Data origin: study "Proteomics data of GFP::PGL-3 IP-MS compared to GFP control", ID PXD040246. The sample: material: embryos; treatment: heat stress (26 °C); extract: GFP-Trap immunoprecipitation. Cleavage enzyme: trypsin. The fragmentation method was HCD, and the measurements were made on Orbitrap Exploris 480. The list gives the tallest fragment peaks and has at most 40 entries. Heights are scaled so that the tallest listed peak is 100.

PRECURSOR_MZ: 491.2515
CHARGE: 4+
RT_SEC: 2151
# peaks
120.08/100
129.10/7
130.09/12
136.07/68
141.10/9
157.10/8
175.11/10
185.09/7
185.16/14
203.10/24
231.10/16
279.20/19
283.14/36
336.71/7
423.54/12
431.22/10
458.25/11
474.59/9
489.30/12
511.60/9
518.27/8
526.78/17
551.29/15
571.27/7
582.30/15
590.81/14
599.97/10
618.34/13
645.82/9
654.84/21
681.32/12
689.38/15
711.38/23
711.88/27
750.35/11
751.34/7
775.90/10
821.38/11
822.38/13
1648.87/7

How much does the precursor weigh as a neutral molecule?
1960.977 Da. Working: subtract the proton mass 1.00728 from the m/z, then multiply by 4.

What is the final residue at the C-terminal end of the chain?
Residue: arginine (R).

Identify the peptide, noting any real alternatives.
- FYTELQQHGADDLLRR (prob. 99%)

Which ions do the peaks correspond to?
y4²⁺: 279.20
y5²⁺: 336.71
y8²⁺: 458.25
y9²⁺: 526.78
y10²⁺: 590.81
y11²⁺: 654.84
y12²⁺: 711.38
y12³⁺: 474.59
y13²⁺: 775.90
y14³⁺: 551.29
y9-NH3²⁺: 518.27
y10-NH3²⁺: 582.30
a2: 283.14
internal-TE-CO: 203.10
internal-TE: 231.10
F immonium: 120.08
Y immonium: 136.07
y12²⁺ isotope: 711.88

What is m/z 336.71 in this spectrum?
It is y5²⁺ at m/z 336.71: the last 5 residues (DLLRR), charge 2+.

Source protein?
Probable actin-related protein 2/3 complex subunit 2 (arx-4, Q8WTM6), residues 63 to 78.

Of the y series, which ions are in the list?
y4, y5, y8, y9, y10, y11, y12, y13 and y14.

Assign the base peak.
Peak at m/z 120.08, assigned F immonium: the immonium ion of phenylalanine.